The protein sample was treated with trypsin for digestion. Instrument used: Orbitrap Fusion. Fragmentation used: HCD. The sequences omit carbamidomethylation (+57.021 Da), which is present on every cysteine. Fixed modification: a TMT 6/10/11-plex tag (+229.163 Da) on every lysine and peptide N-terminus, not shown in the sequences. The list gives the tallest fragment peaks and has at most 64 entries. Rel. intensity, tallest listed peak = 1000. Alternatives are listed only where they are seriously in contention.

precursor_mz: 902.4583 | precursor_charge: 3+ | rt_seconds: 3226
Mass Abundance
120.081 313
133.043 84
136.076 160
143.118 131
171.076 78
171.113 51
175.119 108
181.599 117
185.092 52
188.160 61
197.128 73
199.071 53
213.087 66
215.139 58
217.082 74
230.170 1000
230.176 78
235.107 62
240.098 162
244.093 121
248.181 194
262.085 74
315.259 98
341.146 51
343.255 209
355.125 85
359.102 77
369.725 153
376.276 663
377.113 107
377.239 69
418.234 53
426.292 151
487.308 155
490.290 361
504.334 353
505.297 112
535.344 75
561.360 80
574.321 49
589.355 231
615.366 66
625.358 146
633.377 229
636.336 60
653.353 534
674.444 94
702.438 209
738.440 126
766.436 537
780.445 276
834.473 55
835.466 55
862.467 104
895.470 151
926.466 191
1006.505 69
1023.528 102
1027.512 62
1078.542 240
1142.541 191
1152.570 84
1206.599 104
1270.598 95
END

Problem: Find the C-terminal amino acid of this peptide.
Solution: It is lysine (K).

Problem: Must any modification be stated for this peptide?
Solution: Yes, the peptide is modified: oxidation on M2.

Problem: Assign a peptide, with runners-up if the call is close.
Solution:
* LM[+15.9949]YICTDQLGLEQDFEQK | 99%

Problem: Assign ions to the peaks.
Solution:
120.081 → imm F
133.043 → imm C(cam)
136.076 → imm Y
143.118 → int LG-CO
171.113 → int LG
199.071 → int TD-H2O
217.082 → int TD
230.170 → whole tag
244.093 → int DQ
262.085 → int CT
315.259 → a1+
343.255 → b1+
359.102 → int CTD-H2O
376.276 → y1+
377.113 → int CTD
426.292 → b2-CH4SO+
487.308 → y2-NH3+
490.290 → b2+
504.334 → y2+
589.355 → b3-CH4SO+
615.366 → y3-H2O+
625.358 → a3+
633.377 → y3+
653.353 → b3+
702.438 → b4-CH4SO+
738.440 → a4+
766.436 → b4+
780.445 → y4+
862.467 → b5-CH4SO+
895.470 → y5+
926.466 → b5+
1006.505 → y6-NH3+
1023.528 → y6+
1027.512 → b6+
1078.542 → b7-CH4SO+
1142.541 → b7+
1152.570 → y7+
1206.599 → b8-CH4SO+
1270.598 → b8+

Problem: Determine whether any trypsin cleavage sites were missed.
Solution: It has none.

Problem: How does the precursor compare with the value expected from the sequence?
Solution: The theoretical m/z is 902.4571, which gives an error of +1.4 ppm.